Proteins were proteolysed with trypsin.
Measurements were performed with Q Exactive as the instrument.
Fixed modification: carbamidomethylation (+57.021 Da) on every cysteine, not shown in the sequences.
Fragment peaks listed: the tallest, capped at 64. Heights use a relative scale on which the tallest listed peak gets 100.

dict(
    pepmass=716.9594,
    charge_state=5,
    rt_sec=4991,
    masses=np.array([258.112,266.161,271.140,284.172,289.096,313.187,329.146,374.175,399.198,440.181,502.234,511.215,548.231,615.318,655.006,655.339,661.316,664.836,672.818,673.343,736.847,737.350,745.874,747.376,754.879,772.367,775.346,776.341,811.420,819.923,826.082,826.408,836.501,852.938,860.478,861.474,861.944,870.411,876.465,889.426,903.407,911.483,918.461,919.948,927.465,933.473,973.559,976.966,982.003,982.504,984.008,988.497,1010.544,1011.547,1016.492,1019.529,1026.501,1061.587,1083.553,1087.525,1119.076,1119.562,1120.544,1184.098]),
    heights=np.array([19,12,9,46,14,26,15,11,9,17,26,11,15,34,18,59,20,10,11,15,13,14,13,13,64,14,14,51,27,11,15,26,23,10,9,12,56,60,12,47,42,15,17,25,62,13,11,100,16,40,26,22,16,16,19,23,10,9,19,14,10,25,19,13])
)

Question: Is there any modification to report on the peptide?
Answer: None to report.

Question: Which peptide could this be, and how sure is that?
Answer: MLEQICQLAQEAGAAIMTIYQDEHPLKVDHK, high

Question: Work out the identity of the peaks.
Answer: 754.879 [y12^2] | 927.465 [y15^2] | 861.944 [y14^2] | 284.172 [y2] | 903.407 [b7] | 615.318 [b5] | 811.420 [y13^2] | 984.008 [y16^2] | 502.234 [b4] | 313.187 [int QLA] | 1119.562 [y20^2+i] | 836.501 [y7] | 1019.529 [y17^2] | 988.497 [a8] | 1083.553 [y19^2] | 1016.492 [b8] | 258.112 [int EQ] | 918.461 [y15-18^2] | 329.146 [int AQE] | 673.343 [y11^2] | 289.096 [int CQ] | 775.346 [b6] | 1087.525 [b9] | 745.874 [y12-18^2] | 266.161 [y2-18] | 374.175 [b3] | 973.559 [y8] | 1119.076 [y20^2] | 664.836 [y11-17^2] | 852.938 [y14-18^2] | 399.198 [y3] | 271.140 [int AGAA]

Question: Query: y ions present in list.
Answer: y2, y3, y7, y8, y11, y12, y13, y14, y15, y16, y17, y19 and y20.

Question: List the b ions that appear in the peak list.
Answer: b3, b4, b5, b6, b7, b8 and b9.